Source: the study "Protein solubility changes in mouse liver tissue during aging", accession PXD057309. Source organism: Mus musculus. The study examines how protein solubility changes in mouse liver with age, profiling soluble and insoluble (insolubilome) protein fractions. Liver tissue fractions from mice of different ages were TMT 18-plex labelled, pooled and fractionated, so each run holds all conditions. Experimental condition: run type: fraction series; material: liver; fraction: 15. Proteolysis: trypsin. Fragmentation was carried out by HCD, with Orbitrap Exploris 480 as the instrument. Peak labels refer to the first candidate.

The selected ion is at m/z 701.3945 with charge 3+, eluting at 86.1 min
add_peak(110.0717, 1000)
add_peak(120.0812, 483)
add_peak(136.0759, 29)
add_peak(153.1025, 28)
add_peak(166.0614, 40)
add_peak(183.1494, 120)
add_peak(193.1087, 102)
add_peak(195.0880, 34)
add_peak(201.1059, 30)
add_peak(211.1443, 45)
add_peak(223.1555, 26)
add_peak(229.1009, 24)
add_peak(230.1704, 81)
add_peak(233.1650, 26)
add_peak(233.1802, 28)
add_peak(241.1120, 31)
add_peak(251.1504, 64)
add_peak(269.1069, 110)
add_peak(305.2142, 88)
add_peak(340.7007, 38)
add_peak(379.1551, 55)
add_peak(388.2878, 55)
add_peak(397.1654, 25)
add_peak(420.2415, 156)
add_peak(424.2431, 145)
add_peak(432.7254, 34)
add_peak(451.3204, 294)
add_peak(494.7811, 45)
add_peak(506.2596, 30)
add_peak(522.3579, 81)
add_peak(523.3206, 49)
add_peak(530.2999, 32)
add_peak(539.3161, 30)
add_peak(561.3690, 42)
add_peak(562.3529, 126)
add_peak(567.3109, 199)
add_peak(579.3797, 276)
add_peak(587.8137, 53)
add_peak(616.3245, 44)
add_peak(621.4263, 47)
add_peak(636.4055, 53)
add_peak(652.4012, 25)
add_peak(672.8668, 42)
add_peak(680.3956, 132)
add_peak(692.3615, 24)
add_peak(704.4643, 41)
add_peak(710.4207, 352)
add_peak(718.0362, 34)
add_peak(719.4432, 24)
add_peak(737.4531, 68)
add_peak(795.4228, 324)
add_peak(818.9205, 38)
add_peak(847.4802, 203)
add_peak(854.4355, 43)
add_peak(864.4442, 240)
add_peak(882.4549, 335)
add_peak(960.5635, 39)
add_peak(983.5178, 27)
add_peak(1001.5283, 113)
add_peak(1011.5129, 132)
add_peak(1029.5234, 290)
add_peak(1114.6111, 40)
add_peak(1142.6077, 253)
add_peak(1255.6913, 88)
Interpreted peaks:
ion	m/z
y1	451.3204
y2	579.3797
y3	710.4207
y4	847.4802
y4++	424.2431
y5	960.5635
b1	420.2415
b2	567.3109
b3	680.3956
b4	795.4228
b5	882.4549
b6	1029.5234
b7	1142.6077
b8	1255.6913
y2-H2O	561.3690
y2-NH3	562.3529
b5-H2O	864.4442
b6-H2O	1011.5129
a2	539.3161
a3	652.4012
a6	1001.5283
a7	1114.6111
int. IH-CO	223.1555
int. HM-CO	241.1120
int. IH	251.1504
int. HM	269.1069
int. HMQ	397.1654
H immonium	110.0717
F immonium	120.0812
tag ion	305.2142
Peptide call: (tmtpro)-DFIDSFLIHMQK(tmtpro) - 99%
Molecular formula: C85[13C]14H154N18[15N]4O25S
Calculated monoisotopic mass: 2101.1527 Da
Share of listed intensity explained: 79%
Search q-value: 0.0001
Protein: Cytochrome P450 2A12 (Cyp2a12, P56593)
Taxon: Mus musculus